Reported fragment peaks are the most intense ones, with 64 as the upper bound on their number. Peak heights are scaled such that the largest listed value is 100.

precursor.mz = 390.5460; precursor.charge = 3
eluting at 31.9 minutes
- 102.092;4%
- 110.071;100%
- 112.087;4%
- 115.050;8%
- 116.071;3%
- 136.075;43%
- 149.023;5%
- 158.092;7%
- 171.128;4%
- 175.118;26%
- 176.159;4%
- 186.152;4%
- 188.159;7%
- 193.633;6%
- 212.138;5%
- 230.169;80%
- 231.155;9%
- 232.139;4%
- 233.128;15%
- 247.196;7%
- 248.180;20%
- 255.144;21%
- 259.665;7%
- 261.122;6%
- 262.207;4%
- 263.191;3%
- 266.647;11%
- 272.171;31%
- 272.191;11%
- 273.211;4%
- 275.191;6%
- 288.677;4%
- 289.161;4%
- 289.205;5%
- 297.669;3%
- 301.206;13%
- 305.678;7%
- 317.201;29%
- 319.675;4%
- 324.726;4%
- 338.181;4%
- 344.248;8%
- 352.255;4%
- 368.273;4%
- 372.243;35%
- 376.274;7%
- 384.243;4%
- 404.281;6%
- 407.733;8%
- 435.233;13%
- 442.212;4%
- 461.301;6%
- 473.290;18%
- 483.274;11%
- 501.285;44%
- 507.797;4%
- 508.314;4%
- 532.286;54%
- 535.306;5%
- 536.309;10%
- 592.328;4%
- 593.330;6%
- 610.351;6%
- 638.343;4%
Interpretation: [TMT6plex]-SPSHPYPR
Conf.: near certain
PTMs: a TMT 6/10/11-plex tag on the N-terminus | Calculated mass: 1168.6192 Da | Mass error: -2.6 ppm | Explained intensity: 65% | Bond coverage: 6 of 7 | From protein: Structure-specific endonuclease subunit SLX4 (Slx4, Q6P1D7) | Position in protein: 1134-1141 | Taxon: Mus musculus
Peak identities: 110.071 [immonium H], 112.087 [immonium R-NH3], 136.075 [immonium Y], 158.092 [y1-NH3], 175.118 [y1], 230.169 [intact tag], 233.128 [internal-PY-CO], 255.144 [y2-NH3], 261.122 [internal-PY], 266.647 [y4++], 272.171 [y2], 289.205 [a1], 317.201 [b1], 319.675 [b4++], 435.233 [y3], 473.290 [a3], 483.274 [b3-H2O], 501.285 [b3], 532.286 [y4], 610.351 [a4], 638.343 [b4]

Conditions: Sample from Mus musculus. Sample conditions: material: CD4+ T cell blasts; extract: streptavidin affinity purification; mixed: p110δ-AviTag vs control pull-down, unstimulated vs TCR-stimulated. Proteins were subjected to digestion with trypsin. The peptide ions were fragmented by HCD; the mass spectrometer was Q Exactive Plus.